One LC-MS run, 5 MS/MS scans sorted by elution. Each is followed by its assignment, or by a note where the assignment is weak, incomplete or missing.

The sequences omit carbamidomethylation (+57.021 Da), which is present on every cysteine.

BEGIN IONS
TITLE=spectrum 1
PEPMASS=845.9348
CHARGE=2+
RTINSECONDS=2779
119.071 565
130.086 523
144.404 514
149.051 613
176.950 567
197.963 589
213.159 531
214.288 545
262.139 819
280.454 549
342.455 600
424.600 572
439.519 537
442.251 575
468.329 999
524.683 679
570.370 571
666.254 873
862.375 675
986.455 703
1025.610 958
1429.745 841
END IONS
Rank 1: LVVRPYTPVSSDDDK
Estimated probability: 0.90
Matched intensity: 37%; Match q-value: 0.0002; Source protein: NADH-cytochrome b5 reductase (CYB5R3, A0A671XFI9); Location: 110-124; Order not fixed by the main ion series: L1-V2, V3-R4, P5-T7, P8-V9, S10-D13, D14-K15
Interpreted peaks: 468.329 b4; 1025.610 b9; 666.254 y6; 262.139 y2; 862.375 y8; 213.159 b2; 130.086 y1-NH3

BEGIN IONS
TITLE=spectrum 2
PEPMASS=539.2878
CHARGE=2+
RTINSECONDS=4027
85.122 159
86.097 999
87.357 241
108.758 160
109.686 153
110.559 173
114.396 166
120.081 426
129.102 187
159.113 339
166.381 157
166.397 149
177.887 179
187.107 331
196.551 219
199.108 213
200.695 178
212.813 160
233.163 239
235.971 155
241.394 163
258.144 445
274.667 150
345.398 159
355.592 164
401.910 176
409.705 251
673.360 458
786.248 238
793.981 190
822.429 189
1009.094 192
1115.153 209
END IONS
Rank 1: SVAFPSIGSGR
Estimated probability: 0.90
Matched intensity: 38%; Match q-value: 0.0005; Source protein: MacroH2A.1 histone (MACROH2A1, A0A671Y683); Location: 353-363; Order not fixed by the main ion series: S1-V2, P5-R11
Interpreted peaks: 86.097 immonium L/I; 673.360 y7; 258.144 b3; 120.081 immonium F; 159.113 a2; 187.107 b2

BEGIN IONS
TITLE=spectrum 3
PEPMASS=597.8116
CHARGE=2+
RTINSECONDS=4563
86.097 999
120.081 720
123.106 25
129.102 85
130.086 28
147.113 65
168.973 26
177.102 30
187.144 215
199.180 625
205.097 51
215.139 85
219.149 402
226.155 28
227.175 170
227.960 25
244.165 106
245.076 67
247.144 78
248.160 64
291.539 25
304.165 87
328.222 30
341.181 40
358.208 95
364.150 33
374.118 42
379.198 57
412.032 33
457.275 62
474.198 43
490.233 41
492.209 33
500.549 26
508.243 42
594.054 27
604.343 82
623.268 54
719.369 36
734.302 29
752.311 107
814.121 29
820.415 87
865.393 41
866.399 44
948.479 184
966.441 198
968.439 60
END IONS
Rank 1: VFGATDFVNPK
Estimated probability: 0.99
Matched intensity: 40%; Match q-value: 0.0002; Source protein: Alcohol dehydrogenase 1-like (LOC115566408, A0A671WYC0); Location: 267-277; Order not fixed by the main ion series: V1-F2
Interpreted peaks: 120.081 immonium F; 219.149 a2; 948.479 y9; 244.165 y2; 358.208 y3; 304.165 b3; 820.415 y7; 129.102 y1-H2O; 604.343 y5; 247.144 b2; 147.113 y1; 457.275 y4; 341.181 y3-NH3; 719.369 y6; 364.150 internal TDF; 226.155 y2-H2O; 130.086 y1-NH3

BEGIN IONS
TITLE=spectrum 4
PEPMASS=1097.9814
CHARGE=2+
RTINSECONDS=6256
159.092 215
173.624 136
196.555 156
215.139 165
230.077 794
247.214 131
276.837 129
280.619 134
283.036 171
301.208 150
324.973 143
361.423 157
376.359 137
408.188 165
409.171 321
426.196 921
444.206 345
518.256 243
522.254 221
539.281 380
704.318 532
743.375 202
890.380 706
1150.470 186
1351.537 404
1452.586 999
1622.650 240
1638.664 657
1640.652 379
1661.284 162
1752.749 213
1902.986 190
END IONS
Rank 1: DNLTLWTSDMQGEGEEQNK
Estimated probability: 0.90
Matched intensity: 65%; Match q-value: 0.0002; Source protein: 14-3-3 protein epsilon (YWHAE, A0A671U3Q7); Location: 226-244; Order not fixed by the main ion series: D1-N2, L3-T4, S8-Q11, G12-E13, G14-E15, E16-K19
Interpreted peaks: 1452.586 y13; 426.196 b4-H2O; 230.077 b2; 890.380 y8; 1638.664 y14; 704.318 y6; 1351.537 y12; 539.281 b5-H2O; 444.206 b4; 518.256 y4; 159.092 immonium W; 743.375 b6; 215.139 internal LT

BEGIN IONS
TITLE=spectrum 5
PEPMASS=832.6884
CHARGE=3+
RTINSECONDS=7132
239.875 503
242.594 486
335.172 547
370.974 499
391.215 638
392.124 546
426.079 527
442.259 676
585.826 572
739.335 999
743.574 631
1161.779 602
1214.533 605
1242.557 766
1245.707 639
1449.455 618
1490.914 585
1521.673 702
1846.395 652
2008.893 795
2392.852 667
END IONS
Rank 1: [Acetyl]-SDLPDDGSFMFTSESVGEGHPDK
Estimated probability: 0.60
Other contenders: something unlisted (confidence 0.40)
Interpreted peaks: 739.335 y7; 1242.557 y12

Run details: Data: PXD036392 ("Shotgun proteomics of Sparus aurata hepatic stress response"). The sample analysed here came from Sparus aurata. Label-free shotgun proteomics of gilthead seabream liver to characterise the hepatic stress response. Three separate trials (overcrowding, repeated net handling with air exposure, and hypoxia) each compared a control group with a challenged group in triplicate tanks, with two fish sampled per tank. Experimental condition: material: liver; trial: hypoxia; time: 48 h. The digestion used trypsin. What were the spectra measured on? Q Exactive.